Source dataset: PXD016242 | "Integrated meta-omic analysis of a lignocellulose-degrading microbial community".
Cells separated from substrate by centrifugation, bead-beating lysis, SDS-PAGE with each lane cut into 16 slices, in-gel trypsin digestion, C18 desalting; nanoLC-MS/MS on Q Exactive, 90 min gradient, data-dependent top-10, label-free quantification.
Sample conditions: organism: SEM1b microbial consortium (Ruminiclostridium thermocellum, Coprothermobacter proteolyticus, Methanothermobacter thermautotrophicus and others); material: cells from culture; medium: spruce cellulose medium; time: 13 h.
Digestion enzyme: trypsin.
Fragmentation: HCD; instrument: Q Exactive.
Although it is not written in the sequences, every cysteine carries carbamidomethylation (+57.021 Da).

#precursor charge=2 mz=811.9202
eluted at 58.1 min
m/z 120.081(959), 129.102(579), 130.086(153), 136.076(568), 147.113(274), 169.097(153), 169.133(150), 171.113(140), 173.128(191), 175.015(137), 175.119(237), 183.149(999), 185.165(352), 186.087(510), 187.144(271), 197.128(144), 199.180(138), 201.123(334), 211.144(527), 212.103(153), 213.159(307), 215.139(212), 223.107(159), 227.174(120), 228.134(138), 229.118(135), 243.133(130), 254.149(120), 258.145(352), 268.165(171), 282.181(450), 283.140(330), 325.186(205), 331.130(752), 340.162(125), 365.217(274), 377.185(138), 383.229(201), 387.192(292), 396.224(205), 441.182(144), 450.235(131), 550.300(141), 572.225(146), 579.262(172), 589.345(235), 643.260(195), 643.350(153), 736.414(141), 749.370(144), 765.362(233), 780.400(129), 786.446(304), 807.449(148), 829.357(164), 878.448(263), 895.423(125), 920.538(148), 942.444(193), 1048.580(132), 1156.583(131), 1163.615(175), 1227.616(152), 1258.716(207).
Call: ANPIATILSVAMM[Oxidation]M[Oxidation]K, probability 80%; or ANPIATILSVAM[Oxidation]M[Oxidation]MK, probability 10%; or ANPIATILSVAM[Oxidation]MM[Oxidation]K, probability 10%
Too few site-determining ions to place the modification firmly.
Annotation for the leading candidate: 129.102 = y1-H2O | 186.087 = b2 | 283.140 = b3 | 147.113 = y1 | 878.448 = y8-CH4SO | 765.362 = y7-CH4SO | 396.224 = b4 | 643.260 = y5 | 942.444 = y8 | 1163.615 = y11-CH4SO | 579.262 = y5-CH4SO | 829.357 = y7 | 130.086 = y1-NH3 | 1227.616 = y11 | 572.225 = y4 | 441.182 = y3 | 550.300 = b6-H2O | 377.185 = y3-CH4SO | 1156.583 = y10 | 450.235 = b5-NH3